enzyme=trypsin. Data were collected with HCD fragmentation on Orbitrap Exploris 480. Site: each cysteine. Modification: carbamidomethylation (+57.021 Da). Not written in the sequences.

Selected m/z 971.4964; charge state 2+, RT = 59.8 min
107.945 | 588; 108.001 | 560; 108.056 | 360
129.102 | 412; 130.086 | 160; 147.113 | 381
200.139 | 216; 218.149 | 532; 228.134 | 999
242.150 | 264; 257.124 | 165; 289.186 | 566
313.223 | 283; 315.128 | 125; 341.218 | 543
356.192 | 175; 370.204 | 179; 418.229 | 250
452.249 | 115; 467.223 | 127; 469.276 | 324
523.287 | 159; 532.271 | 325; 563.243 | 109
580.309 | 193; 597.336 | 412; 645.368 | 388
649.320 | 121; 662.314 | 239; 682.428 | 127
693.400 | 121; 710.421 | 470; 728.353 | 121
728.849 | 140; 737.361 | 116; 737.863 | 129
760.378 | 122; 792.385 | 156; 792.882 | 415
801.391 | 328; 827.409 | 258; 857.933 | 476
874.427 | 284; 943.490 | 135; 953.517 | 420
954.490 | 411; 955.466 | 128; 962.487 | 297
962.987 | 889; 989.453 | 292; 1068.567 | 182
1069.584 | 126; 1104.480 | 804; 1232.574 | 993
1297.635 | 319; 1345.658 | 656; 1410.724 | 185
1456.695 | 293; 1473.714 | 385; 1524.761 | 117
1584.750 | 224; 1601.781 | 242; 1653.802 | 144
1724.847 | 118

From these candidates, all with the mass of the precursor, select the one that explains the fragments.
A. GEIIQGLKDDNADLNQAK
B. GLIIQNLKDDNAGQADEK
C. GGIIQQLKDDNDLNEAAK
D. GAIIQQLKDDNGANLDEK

Selected: C, GGIIQQLKDDNDLNEAAK. The counts of b and y ions that match are 3 for A, 1 for B, 29 for C and 2 for D.

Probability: 0.99
Ion assignments: y1-H2O = 129.102, y1-NH3 = 130.086, y1 = 147.113, a3 = 200.139, y2 = 218.149, b3 = 228.134, int(IQ) = 242.150, int(QQ) = 257.124, y3 = 289.186, a4 = 313.223, int(NEA) = 315.128, b4 = 341.218, y4 = 418.229, b5-NH3 = 452.249, b5 = 469.276, y5 = 532.271, b6-NH3 = 580.309, b6 = 597.336, b12++ = 649.320, a7 = 682.428, b7 = 710.421, y13-H2O++ = 728.353, y13-NH3++ = 728.849, y13++ = 737.361, y13++ 13C = 737.863, y7 = 760.378, y14-H2O++ = 792.385, y14-NH3++ = 792.882, y14++ = 801.391, b15++ = 827.409, y15++ = 857.933, y8 = 874.427, prec-H2O++ = 962.487, prec-NH3++ = 962.987, y9 = 989.453, b10 = 1068.567, y10 = 1104.480, y11 = 1232.574, b12 = 1297.635, y12 = 1345.658, b13 = 1410.724, y13-NH3 = 1456.695, y13 = 1473.714, b14 = 1524.761, y14-NH3 = 1584.750, y14 = 1601.781, b15 = 1653.802, b16 = 1724.847